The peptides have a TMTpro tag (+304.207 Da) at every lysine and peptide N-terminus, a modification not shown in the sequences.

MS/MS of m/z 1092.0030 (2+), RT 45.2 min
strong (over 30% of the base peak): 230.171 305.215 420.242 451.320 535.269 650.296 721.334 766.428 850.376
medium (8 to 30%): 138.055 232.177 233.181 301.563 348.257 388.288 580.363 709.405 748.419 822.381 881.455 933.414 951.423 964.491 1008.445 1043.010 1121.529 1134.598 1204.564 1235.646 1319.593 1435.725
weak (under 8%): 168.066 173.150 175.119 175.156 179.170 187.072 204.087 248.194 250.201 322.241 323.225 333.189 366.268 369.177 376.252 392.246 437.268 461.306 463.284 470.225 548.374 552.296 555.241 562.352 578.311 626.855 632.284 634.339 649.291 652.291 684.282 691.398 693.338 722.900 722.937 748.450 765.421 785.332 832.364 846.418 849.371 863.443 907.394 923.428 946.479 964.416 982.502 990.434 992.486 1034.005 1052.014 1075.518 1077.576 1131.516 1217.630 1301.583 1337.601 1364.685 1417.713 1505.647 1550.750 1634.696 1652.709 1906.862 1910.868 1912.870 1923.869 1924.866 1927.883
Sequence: DDDAETGLT(+79.97)DGEEK
Certainty: 99%
Modifications: phosphorylation on T9
Formula: C74[13C]14H142N17[15N]4O40P
Calculated monoisotopic mass: 2181.9812 Da
Precursor error: +4.7 ppm
Share of listed intensity explained: 71%
Source protein: Synaptotagmin-1 (Syt1, P46096)
Residues: 120-133
Order not shown by the fragments: none
Peak assignments: int. DA (187.07), whole tag (305.22), a1 (392.25), b1 (420.24), y1 (451.32), b2 (535.27), y2-18 (562.35), y2 (580.36), b3-18 (632.28), b3 (650.30), y3-18 (691.40), a4 (693.34), y3 (709.41), b4 (721.33), y4-18 (748.42), y4 (766.43), a5 (822.38), b5-18 (832.36), b5 (850.38), y5-18 (863.44), y5 (881.46), a6 (923.43), b6-18 (933.41), b6 (951.42), y6-98 (964.49), b7-18 (990.43), b7 (1008.45), precursor-98(2+) (1043.01), y7-98 (1077.58), b8 (1121.53), y8-98 (1134.60), b9-98 (1204.56), y9-98 (1235.65), b10-98 (1319.59), y10-98 (1364.69), y11-98 (1435.73), b12-98 (1505.65), y12-98 (1550.75), b13-98 (1634.70)

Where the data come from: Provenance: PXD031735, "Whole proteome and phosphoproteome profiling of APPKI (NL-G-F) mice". Taxon: Mus musculus. Experimental condition: material: brain. For digestion, trypsin was used. MS instrument: Q Exactive HF | fragmentation: HCD.